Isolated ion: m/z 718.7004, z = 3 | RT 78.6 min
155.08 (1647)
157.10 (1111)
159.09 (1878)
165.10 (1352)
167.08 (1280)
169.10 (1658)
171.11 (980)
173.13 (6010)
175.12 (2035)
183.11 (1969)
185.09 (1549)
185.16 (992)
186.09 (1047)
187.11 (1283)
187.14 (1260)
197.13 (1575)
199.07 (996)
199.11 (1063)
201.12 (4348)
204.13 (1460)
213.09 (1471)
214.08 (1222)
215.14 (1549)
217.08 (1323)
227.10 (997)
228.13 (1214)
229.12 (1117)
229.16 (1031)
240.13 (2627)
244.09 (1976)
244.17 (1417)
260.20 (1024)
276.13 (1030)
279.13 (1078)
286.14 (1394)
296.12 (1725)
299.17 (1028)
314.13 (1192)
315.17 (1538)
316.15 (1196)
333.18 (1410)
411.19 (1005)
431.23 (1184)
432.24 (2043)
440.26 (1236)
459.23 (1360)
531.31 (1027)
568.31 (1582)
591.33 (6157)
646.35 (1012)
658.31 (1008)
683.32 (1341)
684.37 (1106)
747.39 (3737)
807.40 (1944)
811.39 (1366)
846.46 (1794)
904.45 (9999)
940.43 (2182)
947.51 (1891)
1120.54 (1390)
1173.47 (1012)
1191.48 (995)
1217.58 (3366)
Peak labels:
y1	175.12
y5	591.33
y7	807.40
y8	904.45
y10	1120.54
y11	1217.58
b2	187.11
b8	684.37
b2-H2O	169.10
b3-H2O	240.13
internal AGV	228.13
internal PSE-H2O	296.12
internal AIN	299.17
internal PSE	314.13
internal PPSE	411.19
Call: VSAINAAGVGPPSEPSEPTFAR
Assignment confidence: 90%
Error: +1.9 ppm; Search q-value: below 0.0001; From protein: Titin isoform X1 (ttn.1, A0AC58GHJ4); Species: Danio rerio; Order not shown by the fragments: V1-S2, A3-G8, V9-P11, S13-E14, S16-E17, P18-A21

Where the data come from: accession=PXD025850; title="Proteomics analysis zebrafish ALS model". The biological source of the sample is Danio rerio. Sample conditions: material: whole larvae; time: 6 days post fertilization. The peptides come from proteins digested with trypsin. Run on Q Exactive.